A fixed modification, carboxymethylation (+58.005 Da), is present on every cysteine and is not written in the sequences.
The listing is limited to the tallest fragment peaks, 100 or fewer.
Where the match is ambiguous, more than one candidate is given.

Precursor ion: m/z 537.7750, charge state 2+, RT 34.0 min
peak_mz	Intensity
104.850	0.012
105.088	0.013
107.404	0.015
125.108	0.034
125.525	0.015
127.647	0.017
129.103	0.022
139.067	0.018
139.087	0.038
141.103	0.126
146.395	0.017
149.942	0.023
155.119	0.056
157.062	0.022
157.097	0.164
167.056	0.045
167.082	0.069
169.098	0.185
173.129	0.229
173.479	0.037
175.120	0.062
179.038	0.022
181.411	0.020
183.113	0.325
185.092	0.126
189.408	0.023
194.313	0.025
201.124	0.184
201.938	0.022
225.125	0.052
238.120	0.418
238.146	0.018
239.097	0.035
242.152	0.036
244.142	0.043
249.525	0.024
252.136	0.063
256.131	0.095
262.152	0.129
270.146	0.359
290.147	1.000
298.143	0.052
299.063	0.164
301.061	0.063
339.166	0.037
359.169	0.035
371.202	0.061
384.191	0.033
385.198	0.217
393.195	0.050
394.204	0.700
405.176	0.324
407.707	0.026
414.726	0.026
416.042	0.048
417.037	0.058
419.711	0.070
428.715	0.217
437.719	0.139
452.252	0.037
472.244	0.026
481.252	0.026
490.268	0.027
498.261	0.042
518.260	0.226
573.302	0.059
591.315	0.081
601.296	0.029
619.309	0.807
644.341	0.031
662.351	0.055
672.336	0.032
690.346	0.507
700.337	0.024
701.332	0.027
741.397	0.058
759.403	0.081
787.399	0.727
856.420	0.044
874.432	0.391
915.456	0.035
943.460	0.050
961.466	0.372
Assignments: no assignments
Best match: none found

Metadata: Source organism: Mytilus edulis. Protease used: trypsin. MS used: Orbitrap Fusion.